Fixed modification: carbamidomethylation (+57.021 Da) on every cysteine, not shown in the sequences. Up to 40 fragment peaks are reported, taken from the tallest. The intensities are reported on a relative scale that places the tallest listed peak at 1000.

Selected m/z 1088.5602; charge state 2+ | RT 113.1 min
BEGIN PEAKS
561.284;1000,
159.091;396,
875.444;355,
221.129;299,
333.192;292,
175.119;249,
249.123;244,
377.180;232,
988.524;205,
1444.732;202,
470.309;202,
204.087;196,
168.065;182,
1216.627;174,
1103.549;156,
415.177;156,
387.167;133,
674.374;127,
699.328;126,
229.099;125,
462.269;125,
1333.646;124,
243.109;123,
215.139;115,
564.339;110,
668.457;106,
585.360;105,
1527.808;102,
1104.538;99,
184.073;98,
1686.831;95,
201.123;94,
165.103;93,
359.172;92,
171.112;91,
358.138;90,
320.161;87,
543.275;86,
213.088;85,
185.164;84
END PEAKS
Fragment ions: y4 561.284 | Imm-W 159.091 | y7 875.444 | a2 221.129 | y2 333.192 | b2 249.123 | b4 377.180 | y8 988.524 | y12 1444.732 | y10 1216.627 | y9 1103.549 | int. PMW 415.177 | y5 674.374 | int. PM 229.099 | int. NQ 243.109 | y14 1686.831 | int. IS 201.123 | b4-H2O 359.172 | int. GI 171.112 | b3 320.161 | y9-H2O++ 543.275
Match: TFAGINQDLLDISNLPMWK (confidence 0.99)
Modified residues: none; Precursor error: +1.1 ppm; Cleavages seen: 12 of 18; Precursor neutral mass: 2175.106 Da; Order not shown by the fragments: T1-F2, N6-Q7, D8-L9, S13-N14, P16-M17, W18-K19

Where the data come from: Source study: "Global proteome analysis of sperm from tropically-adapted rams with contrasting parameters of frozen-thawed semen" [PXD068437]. The sample under study is from Ovis aries. Enzymatic digestion was performed using trypsin. For these measurements the instrument was Q Exactive Plus.